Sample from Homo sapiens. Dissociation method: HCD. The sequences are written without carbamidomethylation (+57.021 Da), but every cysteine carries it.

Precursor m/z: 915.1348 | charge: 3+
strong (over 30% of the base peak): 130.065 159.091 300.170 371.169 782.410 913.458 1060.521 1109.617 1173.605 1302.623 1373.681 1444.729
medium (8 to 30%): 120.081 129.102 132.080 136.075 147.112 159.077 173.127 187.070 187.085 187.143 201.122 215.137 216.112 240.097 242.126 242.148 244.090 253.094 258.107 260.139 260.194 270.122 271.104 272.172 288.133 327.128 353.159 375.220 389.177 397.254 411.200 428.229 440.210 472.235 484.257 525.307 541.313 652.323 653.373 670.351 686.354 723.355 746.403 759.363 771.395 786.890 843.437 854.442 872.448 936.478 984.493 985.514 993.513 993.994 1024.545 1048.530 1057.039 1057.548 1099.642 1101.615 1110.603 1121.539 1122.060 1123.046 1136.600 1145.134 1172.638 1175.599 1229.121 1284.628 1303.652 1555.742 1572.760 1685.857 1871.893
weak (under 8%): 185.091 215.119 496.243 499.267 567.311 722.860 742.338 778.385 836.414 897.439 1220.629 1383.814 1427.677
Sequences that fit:
1. WTTLEQIWLQAAELFMEQQHLK (0.99)
Modified residues: none; Chemical formula: C127H191N31O35S; Precursor mass error: -0.5 ppm; Backbone bonds with an ion: 19 of 21; Source protein: Tetratricopeptide repeat protein 7A (TTC7A, Q9ULT0); Organism: Homo sapiens; Neutral mass: 2742.383 Da; Stretches of unproven order: W1-T2, L4-E5
Ion assignments: 147.112 y(1) | 260.194 y(2) | 397.254 y(3) | 525.307 y(4) | 653.373 y(5) | 782.410 y(6) | 913.458 y(7) | 1060.521 y(8) | 1173.605 y(9) | 1302.623 y(10) | 1373.681 y(11) | 1444.729 y(12) | 722.860 y(12) 2+ | 1572.760 y(13) | 786.890 y(13) 2+ | 1685.857 y(14) | 843.437 y(14) 2+ | 936.478 y(15) 2+ | 1057.039 y(17) 2+ | 288.133 b(2) | 389.177 b(3) | 759.363 b(6) | 872.448 b(7) | 129.102 y(1)-H2O | 1284.628 y(10)-H2O | 1427.677 y(12)-NH3 | 1555.742 y(13)-NH3 | 778.385 y(13)-NH3 2+ | 984.493 y(16)-NH3 2+ | 1048.530 y(17)-NH3 2+ | 270.122 b(2)-H2O | 371.169 b(3)-H2O | 484.257 b(4)-H2O | 742.338 b(6)-NH3 | 854.442 b(7)-H2O | 260.139 a(2) | 187.143 internal TL-CO | 215.137 internal TL | 240.097 internal EQ-H2O | 242.148 internal QI | 258.107 internal EQ | 272.172 internal IW-CO | 300.170 internal IW | 428.229 internal QIW | 472.235 internal TLEQ | 499.267 internal WLQA | 541.313 internal QIWL | 120.081 imm. F | 159.091 imm. W | 1057.548 y(17) 2+ iso1